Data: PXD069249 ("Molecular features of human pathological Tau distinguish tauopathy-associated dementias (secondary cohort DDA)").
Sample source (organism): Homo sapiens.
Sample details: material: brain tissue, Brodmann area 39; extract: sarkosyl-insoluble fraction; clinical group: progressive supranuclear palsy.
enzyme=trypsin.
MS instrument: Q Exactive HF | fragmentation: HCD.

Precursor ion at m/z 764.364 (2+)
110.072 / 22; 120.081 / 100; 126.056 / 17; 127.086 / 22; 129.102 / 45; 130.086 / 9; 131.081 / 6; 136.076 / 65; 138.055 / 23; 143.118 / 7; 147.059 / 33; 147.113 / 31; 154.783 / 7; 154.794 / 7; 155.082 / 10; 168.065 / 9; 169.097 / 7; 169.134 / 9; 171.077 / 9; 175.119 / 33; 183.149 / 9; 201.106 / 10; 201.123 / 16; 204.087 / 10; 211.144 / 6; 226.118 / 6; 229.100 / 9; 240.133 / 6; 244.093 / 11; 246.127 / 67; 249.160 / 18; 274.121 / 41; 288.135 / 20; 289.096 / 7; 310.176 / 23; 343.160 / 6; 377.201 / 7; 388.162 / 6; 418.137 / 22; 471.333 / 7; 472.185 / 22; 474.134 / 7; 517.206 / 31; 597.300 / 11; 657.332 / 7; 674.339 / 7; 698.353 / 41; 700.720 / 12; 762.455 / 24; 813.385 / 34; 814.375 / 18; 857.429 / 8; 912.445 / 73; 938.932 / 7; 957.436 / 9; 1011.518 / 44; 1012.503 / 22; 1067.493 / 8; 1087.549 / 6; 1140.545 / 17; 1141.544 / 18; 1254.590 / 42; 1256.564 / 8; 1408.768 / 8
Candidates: {"VC[Propionamide]NEVVDTC[Propionamide]LYK": "99%"}
Chemical formula: C65H106N16O22S2; Backbone bonds with an ion: 9 of 11; Protein match: Protein phosphatase 1A (PPM1A, P35813); Protein's organism: Homo sapiens; Order not fixed by the main ion series: V1-C2, C9-L10
Annotated peaks:
110.072 / 22 ?; 120.081 / 100 ?; 126.056 / 17 ?; 127.086 / 22 ?; 129.102 / 45 y(1)-H2O; 130.086 / 9 y(1)-NH3; 131.081 / 6 ?; 136.076 / 65 Y immonium; 138.055 / 23 ?; 143.118 / 7 ?; 147.059 / 33 ?; 147.113 / 31 y(1); 154.783 / 7 ?; 154.794 / 7 ?; 155.082 / 10 ?; 168.065 / 9 ?; 169.097 / 7 ?; 169.134 / 9 ?; 171.077 / 9 ?; 175.119 / 33 ?; 183.149 / 9 ?; 201.106 / 10 ?; 201.123 / 16 ?; 204.087 / 10 ?; 211.144 / 6 ?; 226.118 / 6 ?; 229.100 / 9 ?; 240.133 / 6 ?; 244.093 / 11 int(NE); 246.127 / 67 a(2); 249.160 / 18 ?; 274.121 / 41 b(2); 288.135 / 20 int(C[Propionamide]L); 289.096 / 7 int(C[Propionamide]N); 310.176 / 23 y(2); 343.160 / 6 int(NEV); 377.201 / 7 ?; 388.162 / 6 b(3); 418.137 / 22 int(C[Propionamide]NE); 471.333 / 7 ?; 472.185 / 22 ?; 474.134 / 7 ?; 517.206 / 31 b(4); 597.300 / 11 y(4); 657.332 / 7 ?; 674.339 / 7 ?; 698.353 / 41 y(5); 700.720 / 12 ?; 762.455 / 24 ?; 813.385 / 34 y(6); 814.375 / 18 ?; 857.429 / 8 ?; 912.445 / 73 y(7); 938.932 / 7 ?; 957.436 / 9 ?; 1011.518 / 44 y(8); 1012.503 / 22 ?; 1067.493 / 8 ?; 1087.549 / 6 ?; 1140.545 / 17 y(9); 1141.544 / 18 y(9) isotope; 1254.590 / 42 y(10); 1256.564 / 8 ?; 1408.768 / 8 ?